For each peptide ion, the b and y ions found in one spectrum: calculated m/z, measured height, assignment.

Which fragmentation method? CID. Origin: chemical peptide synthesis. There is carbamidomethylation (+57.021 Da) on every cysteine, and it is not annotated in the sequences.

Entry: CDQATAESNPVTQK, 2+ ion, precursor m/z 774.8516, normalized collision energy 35
- 276.065 | 55 b2+
- 376.219 | 444 y3+
- 387.211 | 111 y7++
- 404.123 | 278 b3+
- 475.161 | 389 b4+
- 572.340 | 999 y5+
- 573.293 | 166 y11++
- 576.208 | 222 b5+
- 647.245 | 278 b6+
- 686.383 | 444 y6+
- 863.320 | 111 b8+
- 902.458 | 943 y8+
- 973.495 | 833 y9+
- 977.363 | 222 b9+
- 1074.416 | 888 b10+
- 1145.580 | 389 y11+
- 1173.484 | 222 b11+
- 1273.638 | 111 y12+
- 1274.532 | 166 b12+
- 1402.590 | 166 b13+

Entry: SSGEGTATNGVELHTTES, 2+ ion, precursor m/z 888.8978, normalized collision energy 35
- 336.140 | 21 y3+
- 361.135 | 32 b4+
- 418.157 | 11 b5+
- 437.188 | 42 y4+
- 519.205 | 42 b6+
- 543.757 | 11 y10++
- 574.247 | 263 y5+
- 590.242 | 63 b7+
- 594.281 | 21 y11++
- 629.799 | 11 y12++
- 670.807 | 63 b14++
- 680.323 | 42 y13++
- 687.331 | 358 y6+
- 691.289 | 84 b8+
- 708.834 | 137 y14++
- 721.331 | 105 b15++
- 771.855 | 189 b16++
- 773.355 | 95 y15++
- 801.866 | 337 y16++
- 805.332 | 189 b9+
- 816.373 | 852 y7+
- 836.376 | 999 b17++
- 845.382 | 179 y17++
- 862.354 | 242 b10+
- 915.442 | 126 y8+
- 961.422 | 147 b11+
- 972.463 | 484 y9+
- 1086.506 | 400 y10+
- 1090.465 | 105 b12+
- 1187.554 | 599 y11+
- 1203.549 | 95 b13+
- 1258.591 | 347 y12+
- 1340.608 | 105 b14+
- 1359.639 | 84 y13+
- 1416.660 | 200 y14+
- 1441.655 | 63 b15+
- 1542.703 | 63 b16+

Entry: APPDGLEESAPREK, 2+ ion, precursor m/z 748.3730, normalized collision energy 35
- 381.177 | 70 b4+
- 432.257 | 10 y3+
- 438.198 | 20 b5+
- 529.309 | 290 y4+
- 551.282 | 70 b6+
- 558.288 | 180 y10++
- 600.346 | 150 y5+
- 610.799 | 40 b12++
- 615.802 | 10 y11++
- 664.328 | 579 y12++
- 675.320 | 70 b13++
- 680.325 | 110 b7+
- 687.378 | 210 y6+
- 712.854 | 999 y13++
- 809.368 | 90 b8+
- 816.421 | 160 y7+
- 896.400 | 50 b9+
- 945.464 | 190 y8+
- 967.437 | 170 b10+
- 1058.548 | 50 y9+
- 1115.569 | 270 y10+
- 1220.591 | 20 b12+
- 1230.596 | 60 y11+
- 1327.649 | 450 y12+
- 1349.633 | 20 b13+

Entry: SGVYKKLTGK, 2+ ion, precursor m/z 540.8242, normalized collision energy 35
- 204.134 | 143 y2+
- 244.129 | 380 b3+
- 305.182 | 238 y3+
- 407.193 | 190 b4+
- 418.266 | 333 y4+
- 419.263 | 523 y7++
- 467.771 | 190 b9++
- 468.797 | 619 y8++
- 497.308 | 285 y9++
- 546.361 | 143 y5+
- 663.382 | 143 b6+
- 674.456 | 380 y6+
- 776.466 | 333 b7+
- 837.519 | 999 y7+
- 877.514 | 285 b8+
- 934.536 | 238 b9+

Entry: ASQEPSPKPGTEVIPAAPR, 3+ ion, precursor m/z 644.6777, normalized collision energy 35
- 256.153 | 120 y5++
- 287.135 | 20 b3+
- 312.695 | 30 y6++
- 343.209 | 20 y3+
- 414.246 | 30 y4+
- 416.178 | 210 b4+
- 511.299 | 999 y5+
- 513.230 | 30 b5+
- 554.311 | 30 y11++
- 600.262 | 30 b6+
- 605.291 | 30 b12++
- 624.383 | 110 y6+
- 654.825 | 110 b13++
- 666.885 | 60 y13++
- 697.315 | 60 b7+
- 710.401 | 30 y14++
- 711.367 | 889 b14++
- 723.451 | 30 y7+
- 758.928 | 739 y15++
- 759.894 | 669 b15++
- 795.412 | 10 b16++
- 823.449 | 100 y16++
- 825.410 | 40 b8+
- 887.478 | 10 y17++
- 1308.643 | 30 b13+
- 1421.727 | 50 b14+

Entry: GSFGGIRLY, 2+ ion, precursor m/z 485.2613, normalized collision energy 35
- 182.081 | 150 y1+
- 292.129 | 30 b3+
- 295.165 | 190 y2+
- 349.151 | 150 b4+
- 394.724 | 60 b8++
- 406.172 | 60 b5+
- 413.235 | 999 y7++
- 451.266 | 350 y3+
- 456.751 | 30 y8++
- 519.256 | 100 b6+
- 564.350 | 140 y4+
- 621.372 | 340 y5+
- 675.357 | 240 b7+
- 678.393 | 519 y6+
- 788.441 | 300 b8+
- 825.462 | 70 y7+

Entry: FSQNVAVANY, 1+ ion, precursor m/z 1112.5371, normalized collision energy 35
- 363.166 | 30 b3+
- 367.161 | 20 y3+
- 466.230 | 20 y4+
- 477.209 | 40 b4+
- 537.267 | 60 y5+
- 576.278 | 250 b5+
- 636.335 | 70 y6+
- 647.315 | 240 b6+
- 746.383 | 999 b7+
- 750.378 | 40 y7+
- 817.420 | 729 b8+
- 878.437 | 50 y8+
- 931.463 | 450 b9+

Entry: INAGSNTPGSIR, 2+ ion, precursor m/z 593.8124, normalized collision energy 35
- 175.119 | 36 y1+
- 228.134 | 236 b2+
- 288.203 | 54 y2+
- 299.171 | 127 b3+
- 356.193 | 36 b4+
- 375.235 | 91 y3+
- 432.257 | 36 y4+
- 443.225 | 73 b5+
- 480.249 | 200 y10++
- 529.309 | 999 y5+
- 537.270 | 218 y11++
- 557.268 | 73 b6+
- 630.357 | 272 y6+
- 658.315 | 164 b7+
- 744.400 | 291 y7+
- 812.390 | 54 b9+
- 831.432 | 218 y8+
- 888.453 | 509 y9+
- 899.422 | 36 b10+
- 959.490 | 781 y10+
- 1012.506 | 73 b11+
- 1073.533 | 18 y11+

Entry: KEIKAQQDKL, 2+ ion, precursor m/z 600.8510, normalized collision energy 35
- 260.197 | 290 y2+
- 349.713 | 10 b6++
- 371.229 | 160 b3+
- 375.224 | 40 y3+
- 413.743 | 30 b7++
- 415.740 | 30 y7++
- 471.256 | 90 b8++
- 472.282 | 100 y8++
- 499.324 | 140 b4+
- 503.282 | 50 y4+
- 535.304 | 999 b9++
- 536.803 | 240 y9++
- 570.361 | 130 b5+
- 631.341 | 60 y5+
- 698.420 | 90 b6+
- 702.378 | 340 y6+
- 826.478 | 100 b7+
- 830.473 | 170 y7+
- 941.505 | 450 b8+
- 943.557 | 270 y8+
- 1072.600 | 160 y9+